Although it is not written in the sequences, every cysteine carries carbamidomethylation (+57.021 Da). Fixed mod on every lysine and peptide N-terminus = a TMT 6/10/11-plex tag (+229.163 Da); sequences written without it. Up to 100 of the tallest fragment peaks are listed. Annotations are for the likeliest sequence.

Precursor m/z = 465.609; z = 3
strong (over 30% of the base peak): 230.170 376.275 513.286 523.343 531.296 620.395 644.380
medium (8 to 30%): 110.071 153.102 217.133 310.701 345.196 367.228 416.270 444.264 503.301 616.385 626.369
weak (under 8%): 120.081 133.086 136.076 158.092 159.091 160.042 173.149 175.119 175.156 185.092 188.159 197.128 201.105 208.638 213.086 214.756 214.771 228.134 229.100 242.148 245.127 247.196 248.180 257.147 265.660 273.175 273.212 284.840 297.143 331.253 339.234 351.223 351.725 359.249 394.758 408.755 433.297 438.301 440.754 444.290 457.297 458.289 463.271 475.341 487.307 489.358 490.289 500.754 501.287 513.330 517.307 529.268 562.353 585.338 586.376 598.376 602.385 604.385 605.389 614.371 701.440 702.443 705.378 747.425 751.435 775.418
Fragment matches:
120.08  immonium F
201.11  MP-CO internal
217.13  PF-CO internal
229.10  MP internal
230.17  cleaved tag
245.13  PF internal
310.70  y(3) 2+
345.20  b(1)
359.25  y(1)-NH3
376.28  y(1)
416.27  a(2)
444.26  b(2)
503.30  a(3)
513.29  b(3)-H2O
523.34  y(2)
531.30  b(3)
602.39  y(3)-H2O
616.39  a(4)
620.40  y(3)
626.37  b(4)-H2O
644.38  b(4)
747.43  a(5)
751.44  y(4)
775.42  b(5)
Shortlist: {"DVSIMPFK": "confident, 99%"}
PTMs: only the fixed ones
Chemical formula: C59[13C]8H109N11[15N]2O16S
Calculated monoisotopic mass: 1393.8045 Da
Cleavages seen: 7 of 7
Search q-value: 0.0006
Neutral mass: 1393.805 Da
Residues the ladder does not order: none

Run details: The digest was prepared with trypsin.